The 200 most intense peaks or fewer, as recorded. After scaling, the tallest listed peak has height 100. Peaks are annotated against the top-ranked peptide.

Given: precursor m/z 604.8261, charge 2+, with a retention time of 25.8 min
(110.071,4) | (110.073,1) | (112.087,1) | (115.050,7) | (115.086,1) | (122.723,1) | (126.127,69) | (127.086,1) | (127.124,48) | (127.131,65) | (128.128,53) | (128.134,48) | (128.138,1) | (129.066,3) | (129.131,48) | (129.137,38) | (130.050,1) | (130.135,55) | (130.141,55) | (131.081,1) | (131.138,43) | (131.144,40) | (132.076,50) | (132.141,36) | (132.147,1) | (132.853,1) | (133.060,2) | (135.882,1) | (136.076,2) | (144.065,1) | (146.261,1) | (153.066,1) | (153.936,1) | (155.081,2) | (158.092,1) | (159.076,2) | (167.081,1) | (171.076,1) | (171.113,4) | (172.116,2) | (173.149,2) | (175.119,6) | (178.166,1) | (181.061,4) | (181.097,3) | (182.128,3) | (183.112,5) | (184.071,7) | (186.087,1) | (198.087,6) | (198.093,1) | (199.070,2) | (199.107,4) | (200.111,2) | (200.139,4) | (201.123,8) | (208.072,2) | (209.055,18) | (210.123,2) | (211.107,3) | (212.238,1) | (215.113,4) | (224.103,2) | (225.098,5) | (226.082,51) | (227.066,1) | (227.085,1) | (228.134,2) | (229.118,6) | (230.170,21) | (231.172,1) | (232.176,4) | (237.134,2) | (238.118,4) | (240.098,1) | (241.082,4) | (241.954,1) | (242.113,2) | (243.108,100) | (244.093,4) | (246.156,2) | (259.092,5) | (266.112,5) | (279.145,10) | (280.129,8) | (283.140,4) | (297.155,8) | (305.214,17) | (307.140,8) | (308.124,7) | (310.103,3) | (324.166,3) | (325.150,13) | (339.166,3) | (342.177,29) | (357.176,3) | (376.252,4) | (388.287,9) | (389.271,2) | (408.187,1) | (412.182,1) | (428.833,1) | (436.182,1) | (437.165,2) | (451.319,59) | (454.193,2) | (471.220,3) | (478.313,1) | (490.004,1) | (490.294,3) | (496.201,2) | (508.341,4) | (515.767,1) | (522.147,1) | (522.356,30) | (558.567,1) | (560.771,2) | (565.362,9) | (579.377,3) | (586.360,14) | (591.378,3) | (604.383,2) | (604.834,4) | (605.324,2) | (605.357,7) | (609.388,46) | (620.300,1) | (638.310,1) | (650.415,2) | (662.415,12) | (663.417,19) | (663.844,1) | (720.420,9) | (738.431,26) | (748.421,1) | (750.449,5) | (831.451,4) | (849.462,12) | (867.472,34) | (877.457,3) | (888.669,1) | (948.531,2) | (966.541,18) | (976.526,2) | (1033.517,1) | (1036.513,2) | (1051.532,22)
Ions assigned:
mz,ion
451.319,y1
522.356,y2
609.388,y3
738.431,y4
867.472,y5
966.541,y6
243.108,b2
342.177,b3
471.220,b4
591.378,y3-18
720.420,y4-18
849.462,y5-18
948.531,y6-18
225.098,b2-18
226.082,b2-17
324.166,b3-18
325.150,b3-17
454.193,b4-17
215.113,a2
131.081,int SA-28
159.076,int SA
200.139,int QV-28
201.123,int VE-28
211.107,int VE-18
228.134,int QV
229.118,int VE
241.082,int EE-18
259.092,int EE
339.166,int QVE-18
357.176,int QVE
305.214,intact tag
126.127,reporter
127.124,reporter
127.131,reporter
128.128,reporter
128.134,reporter
128.138,reporter
129.131,reporter
129.137,reporter
130.135,reporter
130.141,reporter
131.138,reporter
131.144,reporter
132.141,reporter
132.147,reporter
227.085,b2-17 iso1
Candidate sequences:
  NQVEESAK(+304.21) 0.99
Modified residues: a TMTpro tag on K8
Chemical formula: C44[13C]7H86N12[15N]2O19
Precursor error: +0.6 ppm
Intensity explained: 73%
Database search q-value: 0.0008
Organism: Mus musculus
Precursor neutral mass: 1207.638 Da
Stretches of unproven order: N1-Q2

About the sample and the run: Species: Mus musculus. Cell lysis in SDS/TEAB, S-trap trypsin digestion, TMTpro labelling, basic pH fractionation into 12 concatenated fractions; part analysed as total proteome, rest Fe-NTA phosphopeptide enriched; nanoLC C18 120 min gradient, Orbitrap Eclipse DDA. Sample conditions: material: chondrocytes; extract: total protein (unenriched); fraction: 04. enzyme=trypsin.